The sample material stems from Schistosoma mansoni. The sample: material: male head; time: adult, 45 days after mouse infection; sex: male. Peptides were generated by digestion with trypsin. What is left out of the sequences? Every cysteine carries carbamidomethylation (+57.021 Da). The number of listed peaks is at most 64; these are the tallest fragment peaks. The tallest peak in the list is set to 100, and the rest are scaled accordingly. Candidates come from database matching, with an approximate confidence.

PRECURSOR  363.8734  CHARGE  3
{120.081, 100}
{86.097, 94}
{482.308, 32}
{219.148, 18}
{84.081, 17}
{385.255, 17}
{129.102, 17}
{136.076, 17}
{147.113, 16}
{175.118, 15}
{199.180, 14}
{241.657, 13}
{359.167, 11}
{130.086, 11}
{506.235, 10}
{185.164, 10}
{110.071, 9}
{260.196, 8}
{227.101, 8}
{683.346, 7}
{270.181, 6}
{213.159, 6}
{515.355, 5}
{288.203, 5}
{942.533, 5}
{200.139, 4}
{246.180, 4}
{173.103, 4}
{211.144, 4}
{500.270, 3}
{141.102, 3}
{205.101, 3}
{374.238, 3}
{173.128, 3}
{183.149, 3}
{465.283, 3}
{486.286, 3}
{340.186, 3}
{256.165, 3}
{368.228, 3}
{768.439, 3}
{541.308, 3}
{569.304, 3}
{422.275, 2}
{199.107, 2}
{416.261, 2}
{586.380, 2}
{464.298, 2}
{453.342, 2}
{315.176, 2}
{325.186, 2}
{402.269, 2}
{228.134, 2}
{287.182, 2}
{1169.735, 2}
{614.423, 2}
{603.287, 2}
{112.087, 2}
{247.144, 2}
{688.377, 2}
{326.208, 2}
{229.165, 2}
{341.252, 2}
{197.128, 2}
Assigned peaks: 147.113 = y1+, 260.196 = y2+, 374.238 = y3+, 942.533 = y8+, 506.235 = b4+, 603.287 = b5+, 129.102 = y1-H2O+, 130.086 = y1-NH3+, 183.149 = int(PL-CO), 200.139 = int(LN-CO), 211.144 = int(PL), 228.134 = int(LN), 325.186 = int(PLN), 359.167 = int(SRD), 84.081 = imm K-NH3, 86.097 = imm L/I, 112.087 = imm R-NH3, 120.081 = imm F
Possible peptides:
* FSRDPLNLK (prob. 99%)
Modified residues: none; Chemical formula: C49H80N14O14; Mass error: +0.5 ppm; Source protein: Large ribosomal subunit protein eL28 (G4VSC8); Residues: 25-33; Measured neutral mass: 1088.598 Da; Residues the ladder does not order: S2-D4